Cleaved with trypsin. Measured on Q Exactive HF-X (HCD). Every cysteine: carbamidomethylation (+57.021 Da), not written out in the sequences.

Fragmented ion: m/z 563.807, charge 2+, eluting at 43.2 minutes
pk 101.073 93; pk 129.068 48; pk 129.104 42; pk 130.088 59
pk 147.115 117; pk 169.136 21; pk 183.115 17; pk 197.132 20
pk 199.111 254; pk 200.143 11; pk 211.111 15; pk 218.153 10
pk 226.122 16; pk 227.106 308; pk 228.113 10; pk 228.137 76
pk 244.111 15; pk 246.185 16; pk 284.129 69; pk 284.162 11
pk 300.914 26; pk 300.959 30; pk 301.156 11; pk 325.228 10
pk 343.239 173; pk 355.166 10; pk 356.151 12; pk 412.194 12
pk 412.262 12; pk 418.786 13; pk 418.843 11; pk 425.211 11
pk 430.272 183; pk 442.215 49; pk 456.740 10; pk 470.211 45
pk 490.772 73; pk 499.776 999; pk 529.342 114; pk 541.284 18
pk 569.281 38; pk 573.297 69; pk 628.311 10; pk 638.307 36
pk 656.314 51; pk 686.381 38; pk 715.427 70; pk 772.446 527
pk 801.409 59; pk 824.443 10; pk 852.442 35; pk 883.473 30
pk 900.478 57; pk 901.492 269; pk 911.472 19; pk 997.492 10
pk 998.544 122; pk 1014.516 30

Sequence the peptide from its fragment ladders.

Precursor (2+) at m/z 563.807: neutral mass 1125.599 Da.

y series | from C-terminus | start H2O + H+ (19.018):
y1 147.115: +128.097 = K
y2 246.185: +99.070 = V
y3 343.239: +97.054 = P
y4 430.272: +87.033 = S
y5 529.342: +99.070 = V
y6 715.427: +186.085 = W
y7 772.446: +57.019 = G
y8 901.492: +129.046 = E
y9 998.544: +97.052 = P
Intact peptide (MH+) less the final y ion: 128.06 = a gap that could be Q, or A + G

b fragments, read from the N-terminus, starting with one proton (1.007):
b(n) 129.068: +128.061 = a gap that could be Q, or A + G
b(n) 226.122: +97.054 = P
b(n) 355.166: +129.044 = E
b(n) 412.194: +57.028 = G

Partial sequence: (128.061 Da)PEGWVSPVK.

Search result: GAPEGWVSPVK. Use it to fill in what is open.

128.061 Da is GA, whose residues add up to 128.059.
Peptide mass: 1125.582 Da (calculated).

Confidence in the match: 0.99
Identified fragments: [(101.073, "a2"), (129.068, "b2"), (129.104, "y1-H2O"), (130.088, "y1-NH3"), (147.115, "y1"), (169.136, "int(PV-CO)"), (197.132, "int(PV)"), (199.111, "int(PE-CO)"), (226.122, "b3"), (227.106, "int(PE)"), (244.111, "int(GW)"), (246.185, "y2"), (284.129, "int(PEG)"), (325.228, "y3-H2O"), (343.239, "y3"), (355.166, "b4"), (412.194, "b5"), (412.262, "y4-H2O"), (430.272, "y4"), (470.211, "int(PEGW)"), (490.772, "y9-H2O++"), (499.776, "y9++"), (529.342, "y5"), (569.281, "int(PEGWV)"), (656.314, "int(PEGWVS)"), (715.427, "y6"), (772.446, "y7"), (883.473, "y8-H2O"), (901.492, "y8"), (998.544, "y9")]